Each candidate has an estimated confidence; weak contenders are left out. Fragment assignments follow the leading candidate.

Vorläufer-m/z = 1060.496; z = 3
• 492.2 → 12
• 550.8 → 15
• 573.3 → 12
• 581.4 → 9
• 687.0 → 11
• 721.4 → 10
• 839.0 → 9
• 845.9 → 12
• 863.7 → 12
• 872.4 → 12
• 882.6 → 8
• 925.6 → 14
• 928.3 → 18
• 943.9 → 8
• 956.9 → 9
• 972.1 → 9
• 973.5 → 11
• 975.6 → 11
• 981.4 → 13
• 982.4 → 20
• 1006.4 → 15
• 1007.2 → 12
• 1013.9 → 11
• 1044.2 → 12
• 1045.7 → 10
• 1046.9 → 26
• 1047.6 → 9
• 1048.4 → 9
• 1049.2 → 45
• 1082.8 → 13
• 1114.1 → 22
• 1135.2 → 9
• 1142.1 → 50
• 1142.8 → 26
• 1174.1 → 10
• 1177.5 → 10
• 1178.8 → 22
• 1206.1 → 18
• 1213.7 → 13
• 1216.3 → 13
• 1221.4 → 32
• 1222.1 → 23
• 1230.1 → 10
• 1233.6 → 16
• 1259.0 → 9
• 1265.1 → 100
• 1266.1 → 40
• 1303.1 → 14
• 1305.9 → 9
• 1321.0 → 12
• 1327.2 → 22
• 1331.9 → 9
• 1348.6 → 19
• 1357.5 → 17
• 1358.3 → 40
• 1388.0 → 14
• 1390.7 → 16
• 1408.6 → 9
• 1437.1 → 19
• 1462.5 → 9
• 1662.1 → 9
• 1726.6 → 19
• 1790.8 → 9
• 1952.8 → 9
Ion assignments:
872.4 y_8
863.7 y_17^2+
1006.4 y_20^2+
1142.1 y_23^2+
1177.5 y_24^2+
1221.4 y_25^2+
1265.1 y_26^2+
1357.5 y_28^2+
1408.6 y_29^2+
1437.1 y_30^2+
928.3 b_20^2+
1388.0 b_29^2+
982.4 y_10-18
975.6 b_21-18^2+
721.4 b_8-18 or y_14^2+
Candidates, best first: {"GYSGTSVSSAGDVNGDGLDDLLVGAHITDSN[Deamidated]GK": "45%", "GYSGTSVSSAGDVN[Deamidated]GDGLDDLLVGAHITDSNGK": "20%"}
Localization is not certain.
Neutral mass: 3178.466 Da

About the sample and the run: The study's record names Bathymodiolus thermophilus and Bathymodiolus azoricus. Recorded for this sample: material: gill tissue. Digestion was done with trypsin. Expect fragment mass errors of up to 0.5 m/z.